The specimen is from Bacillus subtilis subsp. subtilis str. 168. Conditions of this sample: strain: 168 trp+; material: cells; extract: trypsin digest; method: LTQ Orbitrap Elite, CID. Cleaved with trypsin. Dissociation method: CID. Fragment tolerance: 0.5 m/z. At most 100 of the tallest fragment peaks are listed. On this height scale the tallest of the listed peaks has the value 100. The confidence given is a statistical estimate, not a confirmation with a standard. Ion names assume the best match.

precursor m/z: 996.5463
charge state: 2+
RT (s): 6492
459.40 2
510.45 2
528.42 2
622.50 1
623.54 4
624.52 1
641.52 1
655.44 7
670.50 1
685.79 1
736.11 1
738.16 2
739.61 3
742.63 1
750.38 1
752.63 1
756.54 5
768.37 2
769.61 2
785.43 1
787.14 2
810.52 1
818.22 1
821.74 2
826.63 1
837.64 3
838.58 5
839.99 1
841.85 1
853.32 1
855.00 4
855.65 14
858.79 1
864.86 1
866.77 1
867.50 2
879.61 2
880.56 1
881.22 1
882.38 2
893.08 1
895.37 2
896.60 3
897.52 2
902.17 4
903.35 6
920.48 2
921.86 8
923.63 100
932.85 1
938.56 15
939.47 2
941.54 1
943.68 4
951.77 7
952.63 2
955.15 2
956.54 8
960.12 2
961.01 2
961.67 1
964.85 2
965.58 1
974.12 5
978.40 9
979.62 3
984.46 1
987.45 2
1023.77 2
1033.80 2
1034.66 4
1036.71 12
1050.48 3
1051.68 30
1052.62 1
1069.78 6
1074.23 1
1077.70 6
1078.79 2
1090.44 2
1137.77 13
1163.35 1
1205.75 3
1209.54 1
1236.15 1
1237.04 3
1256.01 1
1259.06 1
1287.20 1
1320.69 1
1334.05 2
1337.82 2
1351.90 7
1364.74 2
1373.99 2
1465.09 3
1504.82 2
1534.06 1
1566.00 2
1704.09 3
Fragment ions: b5-18 (510.45), b5 (528.42), b6-18 (623.54), y7 (655.44), b7-17 (739.61), b7 (756.54), b8-18 (837.64), b8-17 (838.58), b8 (855.65), y10 (923.63), b9-18 (938.56), b9-18 M+1 (939.47), b9 (956.54), y11 (1036.71), b10-18 (1051.68), b10 (1069.78), y12 (1137.77), b12-18 (1205.75), y14 (1351.90), y15 (1465.09), b17 (1704.09)
Match: [Carbamidomethyl]-LAGQTIDVTLPGNPVAVGGR - about even, 60%
Neutral mass: 1991.078 Da